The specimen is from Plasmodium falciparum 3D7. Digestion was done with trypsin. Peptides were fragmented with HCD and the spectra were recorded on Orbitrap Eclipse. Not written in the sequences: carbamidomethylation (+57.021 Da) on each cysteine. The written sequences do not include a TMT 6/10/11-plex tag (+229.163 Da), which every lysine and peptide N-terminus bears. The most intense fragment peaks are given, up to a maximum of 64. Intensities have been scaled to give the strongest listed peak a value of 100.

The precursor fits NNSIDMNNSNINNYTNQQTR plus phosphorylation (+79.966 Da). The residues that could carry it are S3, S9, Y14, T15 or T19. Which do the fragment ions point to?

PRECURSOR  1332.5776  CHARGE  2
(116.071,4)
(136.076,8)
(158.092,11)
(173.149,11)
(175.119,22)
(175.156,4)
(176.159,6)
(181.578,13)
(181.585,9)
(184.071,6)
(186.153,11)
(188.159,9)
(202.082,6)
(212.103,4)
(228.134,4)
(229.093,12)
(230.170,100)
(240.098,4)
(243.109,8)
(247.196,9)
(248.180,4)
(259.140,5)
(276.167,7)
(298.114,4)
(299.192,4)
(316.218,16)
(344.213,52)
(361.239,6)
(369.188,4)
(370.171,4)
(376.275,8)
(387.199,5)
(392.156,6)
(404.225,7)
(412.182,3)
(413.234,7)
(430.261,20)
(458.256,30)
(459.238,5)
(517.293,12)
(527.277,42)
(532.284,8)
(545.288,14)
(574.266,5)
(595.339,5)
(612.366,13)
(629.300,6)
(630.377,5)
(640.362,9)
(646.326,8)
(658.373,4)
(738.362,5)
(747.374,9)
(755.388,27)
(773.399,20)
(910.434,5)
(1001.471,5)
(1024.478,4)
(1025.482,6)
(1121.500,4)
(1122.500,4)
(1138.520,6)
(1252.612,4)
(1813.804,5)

The modification resides on S9; written in full, NNSIDMNNS[+79.9663]NINNYTNQQTR. The signal assigned to y7 at 910.434, y8 at 1024.478 and y9 at 1138.520 is compatible with S9 and not with Y14. Supporting ion data: b3 at 545.288, b4 at 658.373 and b5 at 773.399. Fit: S9, not S3. Fits S9, not T15: y6 at 747.374, y7 at 910.434 and y9 at 1138.520.

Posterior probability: 0.85
Peak annotations: {"immonium Y": 136.076, "y1-NH3": 158.092, "y1": 175.119, "NS-H2O internal": 184.071, "NS internal": 202.082, "NI internal": 228.134, "NN internal": 229.093, "cleaved tag": 230.170, "NQ internal": 243.109, "y2-NH3": 259.140, "y2": 276.167, "a1": 316.218, "b1": 344.213, "y3-NH3": 387.199, "NNY internal": 392.156, "y3": 404.225, "a2": 430.261, "b2": 458.256, "a3": 517.293, "b3-H2O": 527.277, "y4": 532.284, "b3": 545.288, "y5-NH3": 629.300, "a4": 630.377, "b4-H2O": 640.362, "y5": 646.326, "b4": 658.373, "y6": 747.374, "b5-H2O": 755.388, "b5": 773.399, "y7": 910.434, "y8": 1024.478, "y9-NH3": 1121.500, "y9-NH3 isotope": 1122.500, "y9": 1138.520}